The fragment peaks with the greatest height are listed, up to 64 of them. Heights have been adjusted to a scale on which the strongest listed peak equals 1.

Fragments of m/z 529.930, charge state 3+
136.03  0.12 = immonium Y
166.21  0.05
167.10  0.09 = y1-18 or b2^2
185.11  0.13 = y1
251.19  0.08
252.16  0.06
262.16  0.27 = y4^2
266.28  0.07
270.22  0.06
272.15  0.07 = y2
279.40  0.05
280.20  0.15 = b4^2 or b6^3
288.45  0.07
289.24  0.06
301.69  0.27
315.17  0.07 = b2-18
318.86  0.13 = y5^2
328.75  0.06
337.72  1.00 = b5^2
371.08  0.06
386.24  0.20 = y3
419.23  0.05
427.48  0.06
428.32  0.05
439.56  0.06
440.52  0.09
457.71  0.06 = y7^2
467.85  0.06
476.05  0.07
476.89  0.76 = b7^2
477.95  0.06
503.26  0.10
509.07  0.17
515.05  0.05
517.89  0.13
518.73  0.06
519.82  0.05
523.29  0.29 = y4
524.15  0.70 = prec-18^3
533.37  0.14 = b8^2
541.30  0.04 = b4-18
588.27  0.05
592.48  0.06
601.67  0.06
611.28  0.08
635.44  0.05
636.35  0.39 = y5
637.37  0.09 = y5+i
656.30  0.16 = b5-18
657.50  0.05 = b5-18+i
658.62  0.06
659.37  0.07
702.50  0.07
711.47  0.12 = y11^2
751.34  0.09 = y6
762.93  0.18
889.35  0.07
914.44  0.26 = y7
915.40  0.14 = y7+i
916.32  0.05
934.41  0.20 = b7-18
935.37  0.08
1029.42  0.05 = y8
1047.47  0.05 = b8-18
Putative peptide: R(+10)R(+10)PEDYDIHNSR(+10) (confidence 99%)
Matched intensity: 67%; Bonds covered: 9 of 11; Protein: YTH domain-containing protein 1 (YTHDC1, Q96MU7); Protein positions: 535-546; Protein's organism: Homo sapiens; Precursor neutral mass: 1586.768 Da; Residues the ladder does not order: R2-E4

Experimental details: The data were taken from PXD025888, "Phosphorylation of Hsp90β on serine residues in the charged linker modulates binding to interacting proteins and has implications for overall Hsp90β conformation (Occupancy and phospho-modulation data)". Material from Homo sapiens was analysed. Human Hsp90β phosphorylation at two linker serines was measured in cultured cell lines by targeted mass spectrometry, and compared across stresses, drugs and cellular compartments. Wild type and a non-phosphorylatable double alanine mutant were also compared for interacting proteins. Instrument: Orbitrap Fusion. Expect fragment mass errors of up to 0.5 m/z.